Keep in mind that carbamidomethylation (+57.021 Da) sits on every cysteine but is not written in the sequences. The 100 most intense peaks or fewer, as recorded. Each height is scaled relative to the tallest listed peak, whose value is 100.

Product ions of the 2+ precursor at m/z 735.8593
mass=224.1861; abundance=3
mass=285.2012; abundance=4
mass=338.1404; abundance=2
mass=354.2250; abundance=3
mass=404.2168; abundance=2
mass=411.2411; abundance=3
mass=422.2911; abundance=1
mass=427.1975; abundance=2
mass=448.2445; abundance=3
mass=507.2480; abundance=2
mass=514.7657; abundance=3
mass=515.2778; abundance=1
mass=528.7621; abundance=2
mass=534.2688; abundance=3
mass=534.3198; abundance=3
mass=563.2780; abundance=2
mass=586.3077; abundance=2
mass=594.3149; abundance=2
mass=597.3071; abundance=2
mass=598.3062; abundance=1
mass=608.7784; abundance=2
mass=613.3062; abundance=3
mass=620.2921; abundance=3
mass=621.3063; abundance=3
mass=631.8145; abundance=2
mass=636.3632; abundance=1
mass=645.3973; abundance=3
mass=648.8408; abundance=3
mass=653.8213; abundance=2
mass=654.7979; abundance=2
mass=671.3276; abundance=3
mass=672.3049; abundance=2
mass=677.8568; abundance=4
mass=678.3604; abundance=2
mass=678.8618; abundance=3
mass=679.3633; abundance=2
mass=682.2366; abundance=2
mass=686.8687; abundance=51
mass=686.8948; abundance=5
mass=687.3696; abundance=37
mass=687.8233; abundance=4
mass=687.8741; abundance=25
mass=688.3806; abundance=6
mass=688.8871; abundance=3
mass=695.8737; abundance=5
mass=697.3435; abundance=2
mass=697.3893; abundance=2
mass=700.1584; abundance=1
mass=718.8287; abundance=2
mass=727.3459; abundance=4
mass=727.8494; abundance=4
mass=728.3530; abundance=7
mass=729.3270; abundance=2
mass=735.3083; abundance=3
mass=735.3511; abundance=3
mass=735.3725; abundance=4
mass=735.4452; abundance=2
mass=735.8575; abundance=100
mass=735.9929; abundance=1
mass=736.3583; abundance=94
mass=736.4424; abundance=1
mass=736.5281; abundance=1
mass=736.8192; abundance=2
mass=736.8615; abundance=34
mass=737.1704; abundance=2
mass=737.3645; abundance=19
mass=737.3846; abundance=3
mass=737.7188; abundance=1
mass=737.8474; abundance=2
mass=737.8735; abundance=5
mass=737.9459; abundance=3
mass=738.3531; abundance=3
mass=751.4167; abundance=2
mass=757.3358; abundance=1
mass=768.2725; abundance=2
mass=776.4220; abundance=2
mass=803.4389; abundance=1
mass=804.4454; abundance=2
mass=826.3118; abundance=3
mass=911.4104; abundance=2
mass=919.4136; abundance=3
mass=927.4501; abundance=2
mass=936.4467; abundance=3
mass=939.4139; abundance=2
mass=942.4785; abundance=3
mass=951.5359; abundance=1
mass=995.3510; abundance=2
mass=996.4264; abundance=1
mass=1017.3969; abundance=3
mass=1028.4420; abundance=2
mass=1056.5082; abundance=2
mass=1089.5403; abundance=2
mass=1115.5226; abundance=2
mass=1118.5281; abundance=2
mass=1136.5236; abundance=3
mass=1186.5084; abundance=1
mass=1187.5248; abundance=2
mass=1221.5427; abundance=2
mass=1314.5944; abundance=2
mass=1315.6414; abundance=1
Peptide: RKS(+79.97)NEMITNLGK, almost certain
Intensity explained: 61% | Bonds covered: 5 of 11 | Protein: tRNA (guanine(27)-N(2))-dimethyltransferase (TRMT1L, Q7Z2T5) | Location: 610-621 | Protein's organism: Homo sapiens | Precursor neutral mass: 1469.704 Da
What each peak is: 285.2012 [b2] | 354.2250 [b3-H3PO4] | 515.2778 [y5-NH3] | 528.7621 [b9-H3PO4++] | 597.3071 [b5-H3PO4] | 598.3062 [b5-H3PO4 isotope] | 645.3973 [y6] | 686.8687 [precursor-H3PO4++] | 687.3696 [precursor-H3PO4++ isotope] | 687.8741 [precursor-H3PO4++ 2nd isotope] | 688.3806 [precursor-H3PO4++ 3rd isotope] | 727.3459 [precursor-NH3++] | 727.8494 [precursor-NH3++ isotope] | 728.3530 [b6-H3PO4] | 735.8575 [precursor++] | 736.3583 [precursor++ isotope] | 776.4220 [y7] | 826.3118 [b6] | 911.4104 [a7] | 939.4139 [b7] | 942.4785 [b8-H3PO4] | 1056.5082 [b9-H3PO4] | 1186.5084 [y10] | 1314.5944 [y11]

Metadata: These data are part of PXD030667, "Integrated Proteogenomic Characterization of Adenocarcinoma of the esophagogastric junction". organism=Homo sapiens. Digest: trypsin. Instrument for these spectra: autoflex.